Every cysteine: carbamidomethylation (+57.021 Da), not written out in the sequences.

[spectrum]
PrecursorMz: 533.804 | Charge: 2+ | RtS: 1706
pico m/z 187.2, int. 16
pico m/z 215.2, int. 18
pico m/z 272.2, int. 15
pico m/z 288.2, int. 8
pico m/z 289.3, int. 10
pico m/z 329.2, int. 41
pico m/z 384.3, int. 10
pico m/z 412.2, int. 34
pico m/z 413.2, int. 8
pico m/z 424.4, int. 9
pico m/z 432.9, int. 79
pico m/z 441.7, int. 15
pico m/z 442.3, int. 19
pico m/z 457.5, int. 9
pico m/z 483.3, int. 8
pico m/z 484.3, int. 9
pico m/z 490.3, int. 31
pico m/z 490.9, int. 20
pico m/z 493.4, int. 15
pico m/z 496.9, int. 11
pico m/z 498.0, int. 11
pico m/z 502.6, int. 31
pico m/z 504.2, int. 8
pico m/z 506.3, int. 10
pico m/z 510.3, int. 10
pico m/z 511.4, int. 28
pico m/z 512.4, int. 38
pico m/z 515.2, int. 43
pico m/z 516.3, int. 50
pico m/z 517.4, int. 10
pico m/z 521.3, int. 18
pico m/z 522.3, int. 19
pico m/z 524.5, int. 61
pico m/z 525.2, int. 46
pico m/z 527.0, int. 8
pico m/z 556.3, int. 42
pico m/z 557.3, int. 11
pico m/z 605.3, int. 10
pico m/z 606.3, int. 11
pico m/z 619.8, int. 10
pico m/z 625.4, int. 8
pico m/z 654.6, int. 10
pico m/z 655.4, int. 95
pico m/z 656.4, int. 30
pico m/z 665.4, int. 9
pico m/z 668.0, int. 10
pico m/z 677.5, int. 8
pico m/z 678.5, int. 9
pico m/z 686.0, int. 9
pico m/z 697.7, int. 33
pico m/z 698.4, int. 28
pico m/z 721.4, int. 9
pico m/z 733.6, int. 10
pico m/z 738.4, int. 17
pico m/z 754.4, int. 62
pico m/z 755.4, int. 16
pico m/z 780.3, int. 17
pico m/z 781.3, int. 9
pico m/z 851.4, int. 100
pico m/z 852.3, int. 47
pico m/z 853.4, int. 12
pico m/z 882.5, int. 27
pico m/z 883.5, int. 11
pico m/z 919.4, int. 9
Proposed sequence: SPQVVNLGPR [99%]
Molecular formula: C46H79N15O14 | Theoretical neutral mass: 1065.5931 Da | Bond coverage: 8 of 9 | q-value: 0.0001 | Source protein: Uncharacterized protein (CHLRE_06g273050v5, A8HVN7) | Organism: Chlamydomonas reinhardtii | Order not shown by the fragments: P9-R10
Matched peaks: 272.2 is y2, 329.2 is y3, 412.2 is b4, 413.2 is b4 iso1, 442.3 is y4, 490.3 is y9(2+), 511.4 is b5, 524.5 is precursor-H2O(2+), 556.3 is y5, 557.3 is y5 iso1, 625.4 is b6, 655.4 is y6, 656.4 is y6 iso1, 721.4 is b7-NH3, 738.4 is b7, 754.4 is y7, 755.4 is y7 iso1, 882.5 is y8, 883.5 is y8 iso1

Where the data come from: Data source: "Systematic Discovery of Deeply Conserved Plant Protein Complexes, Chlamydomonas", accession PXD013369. organism=Chlamydomonas reinhardtii. Cleavage enzyme: trypsin. The fragmentation method was CID. Fragment tolerance: 0.5 m/z.